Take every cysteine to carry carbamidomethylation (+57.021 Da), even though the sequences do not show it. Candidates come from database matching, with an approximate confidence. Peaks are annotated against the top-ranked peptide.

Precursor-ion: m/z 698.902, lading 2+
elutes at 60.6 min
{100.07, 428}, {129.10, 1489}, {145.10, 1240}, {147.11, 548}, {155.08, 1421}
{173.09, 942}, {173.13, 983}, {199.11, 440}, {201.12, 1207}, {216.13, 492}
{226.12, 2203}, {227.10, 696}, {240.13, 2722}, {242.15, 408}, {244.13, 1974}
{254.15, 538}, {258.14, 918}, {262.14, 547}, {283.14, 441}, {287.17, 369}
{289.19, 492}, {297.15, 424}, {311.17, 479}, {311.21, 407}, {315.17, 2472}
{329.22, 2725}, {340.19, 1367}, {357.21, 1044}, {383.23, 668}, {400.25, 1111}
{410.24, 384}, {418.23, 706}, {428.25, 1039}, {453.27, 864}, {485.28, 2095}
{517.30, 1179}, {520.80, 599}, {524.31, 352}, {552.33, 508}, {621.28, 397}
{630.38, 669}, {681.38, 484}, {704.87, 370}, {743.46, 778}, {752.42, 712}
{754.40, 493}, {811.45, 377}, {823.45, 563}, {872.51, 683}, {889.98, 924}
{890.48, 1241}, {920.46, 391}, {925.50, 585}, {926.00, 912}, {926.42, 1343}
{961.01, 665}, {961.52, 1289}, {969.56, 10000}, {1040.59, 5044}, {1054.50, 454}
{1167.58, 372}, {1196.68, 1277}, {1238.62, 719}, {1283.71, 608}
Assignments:
y(1) +K: 147.11
y(3) +AA: 289.19
y(4) +E: 418.23
y(5) +V: 517.30
y(6) +I: 630.38
y(7) +L: 743.46
y(8) +E: 872.51
y(9) +P: 969.56
y(9)(2+): 485.28
y(10) +A: 1040.59
y(10)(2+): 520.80
y(12) +GV: 1196.68
y(13) +S: 1283.71
b(2) +LS: 201.12
b(3) +G: 258.14
b(4) +V: 357.21
b(5) +A: 428.25
y(1)-H2O: 129.10
b(3)-H2O: 240.13
b(5)-H2O: 410.24
a(2): 173.13
a(4): 329.22
a(5): 400.25
internal PE-CO: 199.11
internal SGV-H2O: 226.12
internal PE: 227.10
internal SGV: 244.13
internal SGVA: 315.17
internal PEL: 340.19
internal PELI: 453.27
internal PELIV: 552.33
internal PELIVE: 681.38
Likeliest peptide: LSGVAPELIVEAAK
Confidence: very strong, 99%
Calculated mass: 1395.7973 Da
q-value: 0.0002
Protein: F420-dependent formate dehydrogenase 1 subunit alpha (fdhA1, Q6LXQ1)

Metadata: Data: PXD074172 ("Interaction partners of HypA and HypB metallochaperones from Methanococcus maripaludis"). Taxonomy: Methanococcus maripaludis. Proteins were proteolysed with trypsin. MS instrument: Orbitrap Fusion Lumos.